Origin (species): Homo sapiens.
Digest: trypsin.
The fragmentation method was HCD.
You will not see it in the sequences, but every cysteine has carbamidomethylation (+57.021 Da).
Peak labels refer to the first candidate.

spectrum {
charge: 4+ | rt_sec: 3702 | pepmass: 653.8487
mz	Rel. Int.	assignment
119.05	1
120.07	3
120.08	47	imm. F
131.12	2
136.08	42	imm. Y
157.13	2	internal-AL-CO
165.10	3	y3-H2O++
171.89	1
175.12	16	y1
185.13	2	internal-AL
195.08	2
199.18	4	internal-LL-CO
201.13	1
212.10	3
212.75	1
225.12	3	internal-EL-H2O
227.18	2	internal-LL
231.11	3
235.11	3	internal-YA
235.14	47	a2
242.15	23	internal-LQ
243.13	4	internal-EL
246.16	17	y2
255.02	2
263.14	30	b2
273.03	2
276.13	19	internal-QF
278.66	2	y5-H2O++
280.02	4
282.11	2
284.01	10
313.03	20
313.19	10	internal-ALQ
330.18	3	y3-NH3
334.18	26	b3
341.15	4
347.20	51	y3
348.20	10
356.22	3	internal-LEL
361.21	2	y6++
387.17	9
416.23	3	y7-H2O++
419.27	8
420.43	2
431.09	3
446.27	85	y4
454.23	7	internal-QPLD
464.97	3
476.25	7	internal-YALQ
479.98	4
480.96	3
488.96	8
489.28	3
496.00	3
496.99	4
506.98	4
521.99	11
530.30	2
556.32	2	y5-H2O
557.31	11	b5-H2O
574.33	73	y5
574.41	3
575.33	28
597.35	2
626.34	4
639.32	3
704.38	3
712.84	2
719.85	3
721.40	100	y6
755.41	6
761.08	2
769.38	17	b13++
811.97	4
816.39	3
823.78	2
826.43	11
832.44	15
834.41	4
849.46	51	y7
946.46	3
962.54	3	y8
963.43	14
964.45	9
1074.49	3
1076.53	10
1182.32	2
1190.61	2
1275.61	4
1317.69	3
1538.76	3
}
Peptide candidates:
1) VYALQPLDHEELELLQFQVTAR 99%
Formula: C119H186N30O36 | Calculated mass: 2611.3646 Da | Explained intensity: 72% | Cleavages seen: 11 of 21 | Organism: Homo sapiens | Order not fixed by the main ion series: V1-Y2, L4-E13